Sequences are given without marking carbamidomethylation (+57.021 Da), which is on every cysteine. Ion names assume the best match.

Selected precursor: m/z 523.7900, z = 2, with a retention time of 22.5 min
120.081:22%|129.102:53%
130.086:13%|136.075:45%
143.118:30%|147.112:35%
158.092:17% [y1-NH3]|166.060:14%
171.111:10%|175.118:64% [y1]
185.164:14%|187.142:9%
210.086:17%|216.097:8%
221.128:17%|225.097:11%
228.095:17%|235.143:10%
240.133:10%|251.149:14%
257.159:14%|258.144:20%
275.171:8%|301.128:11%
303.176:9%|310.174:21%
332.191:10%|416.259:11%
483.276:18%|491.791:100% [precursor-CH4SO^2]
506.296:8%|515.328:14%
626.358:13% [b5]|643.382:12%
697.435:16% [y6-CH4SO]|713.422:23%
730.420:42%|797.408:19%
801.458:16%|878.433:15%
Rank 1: RENILVM[+15.9949]R
How sure: fairly high
Monoisotopic mass: 1045.5702 Da
Precursor mass error: -4.6 ppm
Intensity explained: 25%
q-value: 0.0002
Protein's organism: Mus musculus
Order taken from the database: R1-L5, V6-M7

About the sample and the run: The specimen is from Mus musculus. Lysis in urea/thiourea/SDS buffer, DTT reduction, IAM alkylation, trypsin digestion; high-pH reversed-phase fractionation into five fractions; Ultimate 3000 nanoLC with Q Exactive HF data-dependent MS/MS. Sample conditions: material: male germ cells; fraction: fraction 4. The proteins had been digested by trypsin. Note that the data were acquired on Q Exactive HF with HCD fragmentation.